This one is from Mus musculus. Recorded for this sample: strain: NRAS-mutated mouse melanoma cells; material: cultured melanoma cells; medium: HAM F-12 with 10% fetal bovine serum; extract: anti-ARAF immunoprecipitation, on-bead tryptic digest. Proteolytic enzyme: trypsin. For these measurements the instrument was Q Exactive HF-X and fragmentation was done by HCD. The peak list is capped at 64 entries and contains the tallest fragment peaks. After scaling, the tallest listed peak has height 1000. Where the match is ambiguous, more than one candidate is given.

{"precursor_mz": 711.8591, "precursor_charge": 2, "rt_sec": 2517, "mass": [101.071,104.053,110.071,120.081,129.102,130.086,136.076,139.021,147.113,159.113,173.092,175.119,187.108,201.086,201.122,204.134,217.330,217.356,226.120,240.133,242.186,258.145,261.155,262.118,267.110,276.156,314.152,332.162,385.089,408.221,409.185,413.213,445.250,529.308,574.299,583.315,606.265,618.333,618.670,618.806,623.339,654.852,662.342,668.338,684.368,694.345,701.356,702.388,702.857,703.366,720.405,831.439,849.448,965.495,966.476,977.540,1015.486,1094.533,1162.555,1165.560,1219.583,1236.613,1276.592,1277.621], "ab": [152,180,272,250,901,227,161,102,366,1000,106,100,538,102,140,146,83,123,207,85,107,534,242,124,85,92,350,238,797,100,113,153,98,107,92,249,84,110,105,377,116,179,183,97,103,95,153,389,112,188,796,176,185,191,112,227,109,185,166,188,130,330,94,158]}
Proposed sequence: SVAAEWRNTFNK (99%)
Mods: none
Chemical formula: C63H95N19O19
Intensity explained: 44%
Bonds covered: 8 of 11
Protein match: 2-oxoglutarate dehydrogenase-like, mitochondrial (Ogdhl, E9Q7L0)
Position in protein: 494-505
Taxon: Mus musculus
Interpreted peaks:
y1 147.113
y2 261.155
y3 408.221
y7 965.495
y8 1094.533
y9 1165.560
y10 1236.613
y10++ 618.806
y11++ 668.338
b2 187.108
b3 258.145
b9 1015.486
b10 1162.555
b11 1276.592
y1-H2O 129.102
y1-NH3 130.086
y10-NH3 1219.583
b3-H2O 240.133
a2 159.113
p-H2O++ 702.857
imm F 120.081